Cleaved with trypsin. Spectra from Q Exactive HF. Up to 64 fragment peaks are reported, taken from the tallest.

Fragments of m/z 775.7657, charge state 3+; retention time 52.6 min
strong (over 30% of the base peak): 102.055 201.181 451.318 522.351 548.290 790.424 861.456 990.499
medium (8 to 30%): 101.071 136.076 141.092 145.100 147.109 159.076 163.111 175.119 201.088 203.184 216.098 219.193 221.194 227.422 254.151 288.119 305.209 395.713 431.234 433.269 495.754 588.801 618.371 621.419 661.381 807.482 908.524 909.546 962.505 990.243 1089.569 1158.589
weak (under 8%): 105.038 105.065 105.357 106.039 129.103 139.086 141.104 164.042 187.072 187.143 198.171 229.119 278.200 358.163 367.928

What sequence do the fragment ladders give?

Neutral precursor mass: 2324.275 Da, from m/z 775.7657 at charge 3+.

The y-ion series, read from the C-terminus, with a start of 19.018 (water plus a proton):
y1 451.318: +432.300 = K(+304.21)
y2 522.351: +71.033 = A
y3 621.419: +99.068 = V
y 807.482: +186.063 = perhaps W, or A + D, or E + G (order unknown)
y 908.524: +101.042 = T
Remaining mass between the last y ion and MH+: 1416.76 = a stretch of undetermined residues

Reading from the N-terminal end, the b series starts at a proton (1.007):
b1 433.269: +432.262 = Q with the terminal +304.21
b2 548.290: +115.021 = D
b3 661.381: +113.091 = L/I
b4 790.424: +129.043 = E
b5 861.456: +71.032 = A
b6 990.499: +129.043 = E
b7 1089.569: +99.070 = V

From b 1089.569, y 908.524 and the neutral mass: 328.20 = a stretch of undetermined residues

The steps fix [iTRAQ8plex]-QDLEAEV[328.20]T[186.063]VAK[iTRAQ8plex], where a mass stands for residues that they leave open. Mass does not tell L from I, so L stands for either.

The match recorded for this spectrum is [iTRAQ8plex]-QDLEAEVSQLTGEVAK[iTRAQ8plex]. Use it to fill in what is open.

SQL weighs 328.175, for the gap of 328.20.
GE weighs 186.064, for the gap of 186.063.
Peptide mass: 2324.268 Da (calculated).

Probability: 99%
Identified fragments: {"101.07": "imm. Q", "102.06": "imm. E", "159.08": "internal TG", "201.09": "internal EA", "216.10": "internal SQ", "229.12": "internal DL", "288.12": "internal TGE", "305.21": "intact tag", "433.27": "b1", "451.32": "y1", "522.35": "y2", "548.29": "b2", "621.42": "y3", "661.38": "b3", "790.42": "b4", "807.48": "y5", "861.46": "b5", "908.52": "y6", "962.51": "a6", "990.50": "b6", "1089.57": "b7", "1158.59": "b8-H2O"}